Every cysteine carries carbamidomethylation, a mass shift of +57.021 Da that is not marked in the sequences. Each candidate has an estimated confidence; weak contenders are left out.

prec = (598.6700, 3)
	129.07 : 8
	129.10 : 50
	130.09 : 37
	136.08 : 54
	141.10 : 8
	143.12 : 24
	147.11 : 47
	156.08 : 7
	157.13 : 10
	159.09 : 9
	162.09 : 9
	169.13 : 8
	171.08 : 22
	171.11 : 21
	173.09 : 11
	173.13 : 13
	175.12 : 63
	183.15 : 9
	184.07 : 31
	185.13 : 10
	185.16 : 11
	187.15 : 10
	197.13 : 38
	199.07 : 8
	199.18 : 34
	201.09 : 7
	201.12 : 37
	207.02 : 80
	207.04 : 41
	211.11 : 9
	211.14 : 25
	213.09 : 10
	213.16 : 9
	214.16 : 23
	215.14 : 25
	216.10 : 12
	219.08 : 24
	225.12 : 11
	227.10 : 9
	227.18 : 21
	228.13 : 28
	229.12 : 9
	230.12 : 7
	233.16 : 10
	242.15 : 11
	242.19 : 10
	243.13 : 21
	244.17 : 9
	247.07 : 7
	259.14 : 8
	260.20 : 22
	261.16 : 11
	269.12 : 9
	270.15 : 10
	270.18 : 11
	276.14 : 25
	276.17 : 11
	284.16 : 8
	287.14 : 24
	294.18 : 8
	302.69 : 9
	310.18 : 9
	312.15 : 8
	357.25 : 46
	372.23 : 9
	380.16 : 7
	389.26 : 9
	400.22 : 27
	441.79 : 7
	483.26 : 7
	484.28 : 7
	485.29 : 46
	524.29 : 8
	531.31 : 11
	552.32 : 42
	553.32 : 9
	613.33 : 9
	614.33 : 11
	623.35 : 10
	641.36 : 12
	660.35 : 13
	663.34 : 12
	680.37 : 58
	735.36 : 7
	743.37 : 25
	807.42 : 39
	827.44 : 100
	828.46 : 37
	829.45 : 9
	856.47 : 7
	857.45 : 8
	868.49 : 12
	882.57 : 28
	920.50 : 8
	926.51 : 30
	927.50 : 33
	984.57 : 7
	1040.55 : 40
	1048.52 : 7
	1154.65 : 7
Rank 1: IGGTAIQLNVFQYLTR
How sure: 99%
Molecular formula: C82H132N22O23 | Theoretical neutral mass: 1792.9836 Da | Mass error: +2.6 ppm | Protein match: Nucleoporin NUP188 (NUP188, Q5SRE5) | Location: 345-360 | Species: Homo sapiens | Observed mass: 1792.988 Da
Fragment matches: 827.44 [y6], 175.12 [y1], 680.37 [y5], 136.08 [imm. Y], 552.32 [y4], 1040.55 [y8], 926.51 [y7], 228.13 [b3], 400.22 [b5], 143.12 [a2], 287.14 [GGTA internal], 171.11 [b2], 868.49 [b9], 663.34 [y5-NH3], 216.10 [GGT internal], 641.36 [b7], 276.17 [y2], 623.35 [b7-H2O], 372.23 [y3-NH3], 389.26 [y3], 259.14 [y2-NH3], 230.12 [GTA internal]

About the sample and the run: Sampled organism(s): Homo sapiens. The sample: strain: OVISE; material: cultured cells; genotype: ARID1A mutant with tet-inducible wild-type ARID1A; treatment: vehicle (DMSO); time: 96 h; medium: RPMI 1640 with 10% fetal calf serum. Peptides were generated by digestion with trypsin. Tandem mass spectra were obtained by HCD.